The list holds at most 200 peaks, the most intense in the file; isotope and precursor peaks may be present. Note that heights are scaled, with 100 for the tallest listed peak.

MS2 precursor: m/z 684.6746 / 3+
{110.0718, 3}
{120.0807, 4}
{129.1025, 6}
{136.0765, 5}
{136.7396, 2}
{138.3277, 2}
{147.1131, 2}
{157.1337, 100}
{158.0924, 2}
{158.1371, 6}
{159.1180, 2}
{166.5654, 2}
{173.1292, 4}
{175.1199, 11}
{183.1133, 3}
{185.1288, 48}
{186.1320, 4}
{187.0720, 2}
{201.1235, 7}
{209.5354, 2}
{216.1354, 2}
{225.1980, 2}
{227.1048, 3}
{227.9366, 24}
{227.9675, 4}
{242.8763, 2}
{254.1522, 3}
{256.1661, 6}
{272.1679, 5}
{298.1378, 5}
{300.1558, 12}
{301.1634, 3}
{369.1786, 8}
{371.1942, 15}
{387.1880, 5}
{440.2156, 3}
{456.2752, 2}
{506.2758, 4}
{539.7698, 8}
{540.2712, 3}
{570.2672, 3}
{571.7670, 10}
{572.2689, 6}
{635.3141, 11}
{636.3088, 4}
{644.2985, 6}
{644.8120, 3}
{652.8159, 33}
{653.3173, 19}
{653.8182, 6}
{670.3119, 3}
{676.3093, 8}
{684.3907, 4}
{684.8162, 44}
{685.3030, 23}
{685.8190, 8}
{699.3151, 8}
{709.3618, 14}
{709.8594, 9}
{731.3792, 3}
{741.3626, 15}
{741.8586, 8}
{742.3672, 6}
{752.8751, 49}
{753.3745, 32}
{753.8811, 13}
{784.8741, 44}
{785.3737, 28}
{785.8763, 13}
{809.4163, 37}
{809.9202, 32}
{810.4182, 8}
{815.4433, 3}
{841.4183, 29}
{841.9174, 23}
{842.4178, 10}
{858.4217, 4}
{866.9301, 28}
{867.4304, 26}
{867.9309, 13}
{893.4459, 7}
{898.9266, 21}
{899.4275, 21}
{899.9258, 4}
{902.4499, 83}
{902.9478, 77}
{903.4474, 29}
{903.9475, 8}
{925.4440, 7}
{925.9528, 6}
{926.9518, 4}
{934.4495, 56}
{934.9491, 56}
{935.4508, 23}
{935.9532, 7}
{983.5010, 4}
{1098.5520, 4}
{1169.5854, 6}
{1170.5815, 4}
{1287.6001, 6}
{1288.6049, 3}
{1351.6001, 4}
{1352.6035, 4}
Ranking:
- AIADLSLPETRADEM[+15.9949]TFR	0.99
Modifications: oxidation on M15 | Elemental formula: C87H142N24O31S | Calculated monoisotopic mass: 2050.9994 Da | Intensity explained: 80% | Bonds covered: 9 of 17 | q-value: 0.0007 | Protein match: Ermin (Ermn, G5BQP2) | Position in protein: 93-110 | Protein's organism: Heterocephalus glaber
Peak identities: a2 = 157.13, y16-CH4SO^2+ = 902.45, y16-CH4SO^2+ isotope = 902.95, y16^2+ = 934.45, y16^2+ isotope = 934.95, y13-CH4SO^2+ = 752.88, b2 = 185.13, y13^2+ = 784.87, y14-CH4SO^2+ = 809.42, y13-CH4SO^2+ isotope = 753.37, y14-CH4SO^2+ isotope = 809.92, y14^2+ = 841.42, y16-CH4SO^2+ 2nd isotope = 903.45, y15-CH4SO^2+ = 866.93, y13^2+ isotope = 785.37, y15-CH4SO^2+ isotope = 867.43, y16^2+ 2nd isotope = 935.45, y14^2+ isotope = 841.92, y15^2+ isotope = 899.43, y15^2+ = 898.93, y12^2+ = 741.36, b4 = 371.19, y12-CH4SO^2+ = 709.36, y15-CH4SO^2+ 2nd isotope = 867.93, y13-CH4SO^2+ 2nd isotope = 753.88, y13^2+ 2nd isotope = 785.88, IAD internal = 300.16, y1 = 175.12, y5-CH4SO = 635.31, y14^2+ 2nd isotope = 842.42, y9^2+ = 571.77, y12-CH4SO^2+ isotope = 709.86, y9-CH4SO^2+ = 539.77, y12^2+ isotope = 741.86, y5 = 699.32, y11-NH3^2+ = 676.31, y14-CH4SO^2+ 2nd isotope = 810.42, y16-CH4SO^2+ 3rd isotope = 903.95, y16^2+ 3rd isotope = 935.95, y16-H2O^2+ = 925.44, LS internal = 201.12, b3 = 256.17, y16-H2O^2+ isotope = 925.95, y9^2+ isotope = 572.27, y12^2+ 2nd isotope = 742.37, a2 isotope = 158.14, ADLS internal = 387.19, b2 isotope = 186.13, y15^2+ 2nd isotope = 899.93, y11-NH3 = 1351.60, y4-CH4SO = 506.28, immonium F = 120.08, y11-NH3 isotope = 1352.60, LS-CO internal = 173.13, y9-CH4SO^2+ isotope = 540.27, PE internal = 227.10, y4 = 570.27, LS-H2O internal = 183.11, AD internal = 187.07, y1-NH3 = 158.09

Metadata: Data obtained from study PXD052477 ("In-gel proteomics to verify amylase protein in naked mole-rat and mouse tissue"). Species listed for the study: Mus musculus and Heterocephalus glaber. Conditions of this sample: extract: in-gel tryptic digest. The protease here was trypsin. Acquisition details: instrument Orbitrap Exploris 480, fragmentation HCD.